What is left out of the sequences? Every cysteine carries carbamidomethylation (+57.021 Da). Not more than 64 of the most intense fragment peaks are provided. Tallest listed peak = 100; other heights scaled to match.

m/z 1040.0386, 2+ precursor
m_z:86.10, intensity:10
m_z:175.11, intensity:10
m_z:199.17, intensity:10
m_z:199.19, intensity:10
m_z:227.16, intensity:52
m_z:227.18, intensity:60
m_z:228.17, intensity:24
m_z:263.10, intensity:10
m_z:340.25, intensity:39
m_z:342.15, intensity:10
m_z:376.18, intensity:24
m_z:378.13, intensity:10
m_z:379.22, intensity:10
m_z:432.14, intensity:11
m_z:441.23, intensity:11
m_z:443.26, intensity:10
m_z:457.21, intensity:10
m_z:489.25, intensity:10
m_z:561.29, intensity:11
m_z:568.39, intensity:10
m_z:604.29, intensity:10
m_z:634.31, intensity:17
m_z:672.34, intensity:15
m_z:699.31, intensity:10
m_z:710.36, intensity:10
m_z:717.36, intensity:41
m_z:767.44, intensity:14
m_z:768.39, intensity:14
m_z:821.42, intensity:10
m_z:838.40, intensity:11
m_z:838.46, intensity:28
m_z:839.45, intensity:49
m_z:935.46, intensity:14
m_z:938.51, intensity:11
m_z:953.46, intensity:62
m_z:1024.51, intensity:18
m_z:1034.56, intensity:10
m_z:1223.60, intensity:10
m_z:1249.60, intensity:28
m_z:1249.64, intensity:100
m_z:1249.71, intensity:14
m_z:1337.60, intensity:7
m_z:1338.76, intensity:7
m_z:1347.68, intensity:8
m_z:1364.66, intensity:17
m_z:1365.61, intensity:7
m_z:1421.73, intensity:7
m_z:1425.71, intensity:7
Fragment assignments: b2 at 227.18; b3 at 340.25; internal-DFD at 378.13; y3 at 379.22; y8-NH3 at 821.42; y8 at 838.46; y9-H2O at 935.46; y9 at 953.46; y10 at 1024.51; y12 at 1249.60; y13 at 1364.66
Putative peptide: ILLIDFDPQAN[Deamidated]ATSSLGFR, 0.75

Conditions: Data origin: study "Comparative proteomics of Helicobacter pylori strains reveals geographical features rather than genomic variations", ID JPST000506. Recorded for this sample: organism: Helicobacter pylori. Digestion protease: trypsin.